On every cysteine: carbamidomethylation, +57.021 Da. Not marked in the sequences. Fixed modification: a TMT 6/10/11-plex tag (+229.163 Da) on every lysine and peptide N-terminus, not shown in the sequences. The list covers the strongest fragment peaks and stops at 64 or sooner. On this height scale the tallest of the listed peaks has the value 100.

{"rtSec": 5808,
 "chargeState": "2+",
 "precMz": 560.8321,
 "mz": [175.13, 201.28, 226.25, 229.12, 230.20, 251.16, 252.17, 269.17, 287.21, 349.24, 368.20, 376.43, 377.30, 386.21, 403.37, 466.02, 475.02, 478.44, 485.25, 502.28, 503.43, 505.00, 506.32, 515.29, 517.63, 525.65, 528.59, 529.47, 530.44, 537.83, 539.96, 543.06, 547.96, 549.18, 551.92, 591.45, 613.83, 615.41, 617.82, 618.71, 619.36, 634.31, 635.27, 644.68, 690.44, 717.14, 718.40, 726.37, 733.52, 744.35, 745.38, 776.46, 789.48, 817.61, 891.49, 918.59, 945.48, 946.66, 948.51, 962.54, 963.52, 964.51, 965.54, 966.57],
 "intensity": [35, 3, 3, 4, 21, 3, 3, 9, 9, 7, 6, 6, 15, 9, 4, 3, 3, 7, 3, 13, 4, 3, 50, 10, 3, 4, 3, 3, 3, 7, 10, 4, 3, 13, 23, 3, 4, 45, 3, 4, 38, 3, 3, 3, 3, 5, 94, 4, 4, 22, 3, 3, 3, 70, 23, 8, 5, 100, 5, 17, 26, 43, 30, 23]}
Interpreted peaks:
* 175.13 = y1
* 403.37 = y3
* 502.28 = y4
* 615.41 = y5
* 744.35 = y6
* 377.30 = b1
* 506.32 = b2
* 619.36 = b3
* 718.40 = b4
* 817.61 = b5
* 946.66 = b6
* 287.21 = y2-NH3
* 386.21 = y3-NH3
* 485.25 = y4-NH3
* 726.37 = y6-H2O
* 349.24 = a1
* 478.44 = a2
* 591.45 = a3
* 690.44 = a4
* 789.48 = a5
* 918.59 = a6
* 551.92 = precursor-H2O²⁺
* 503.43 = y4+i
* 745.38 = y6+i
Suggested sequence: FEIVVER
Assignment confidence: 99%
Alternative assignments: n/a
Modifications: only the fixed ones
Molecular formula: C49[13C]4H86N11[15N]O14
Calculated monoisotopic mass: 1119.6491 Da
Source protein: AP-3 complex subunit beta (PAPYR_3863, A0ABQ8URH9)
Position in protein: 923-929
Taxon: Paratrimastix pyriformis
Order not fixed by the main ion series: none

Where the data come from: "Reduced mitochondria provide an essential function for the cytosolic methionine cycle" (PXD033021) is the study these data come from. Species sampled: Paratrimastix pyriformis. Recorded for this sample: material: cells; tmt channels: differential centrifugation subcellular fractions (LOPIT). The digesting enzyme was trypsin. Measured on Orbitrap Fusion (CID). Fragment tolerance: 0.5 m/z.